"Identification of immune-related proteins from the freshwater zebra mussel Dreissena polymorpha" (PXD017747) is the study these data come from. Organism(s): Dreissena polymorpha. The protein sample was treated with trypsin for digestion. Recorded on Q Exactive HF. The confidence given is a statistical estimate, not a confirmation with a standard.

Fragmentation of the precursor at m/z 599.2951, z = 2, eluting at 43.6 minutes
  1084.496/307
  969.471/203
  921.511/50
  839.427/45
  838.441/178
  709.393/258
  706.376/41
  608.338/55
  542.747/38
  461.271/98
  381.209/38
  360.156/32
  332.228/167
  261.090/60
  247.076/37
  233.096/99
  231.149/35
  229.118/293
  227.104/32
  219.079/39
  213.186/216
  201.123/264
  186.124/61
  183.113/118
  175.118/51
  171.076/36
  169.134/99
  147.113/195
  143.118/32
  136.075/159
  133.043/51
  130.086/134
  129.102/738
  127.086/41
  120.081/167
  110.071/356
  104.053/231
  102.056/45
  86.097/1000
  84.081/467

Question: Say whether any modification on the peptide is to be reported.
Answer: No, there is none to report.

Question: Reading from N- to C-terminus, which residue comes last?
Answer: Lysine (K)

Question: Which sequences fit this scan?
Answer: IDMETFEGKK
Posterior probability: 99%

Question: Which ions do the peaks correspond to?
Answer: immonium K-NH3 (84.081), immonium L/I (86.097), immonium E (102.056), immonium M (104.053), immonium F (120.081), y1-H2O (129.102), y1-NH3 (130.086), y1 (147.113), internal GK (186.124), a2 (201.123), internal DM-CO (219.079), b2 (229.118), internal ME-CO (233.096), internal DM (247.076), internal ME (261.090), y3 (332.228), b3 (360.156), y4 (461.271), y9++ (542.747), y5 (608.338), y6 (709.393), y7 (838.441), y8 (969.471), y9 (1084.496)

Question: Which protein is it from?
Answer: Fibrinogen C-terminal domain-containing protein (DPMN_055701, A0A9D4CQF2), residues 282 to 291; it is shared, with other genes numbering 3.

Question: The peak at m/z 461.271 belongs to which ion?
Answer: The ion at m/z 461.271 is y4, corresponding to the last 4 residues (EGKK), charge 1+.

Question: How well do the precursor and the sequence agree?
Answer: The deviation from the calculated m/z of 599.2946 is +0.8 ppm.

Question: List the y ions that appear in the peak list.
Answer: y1, y3, y4, y5, y6, y7, y8 and y9.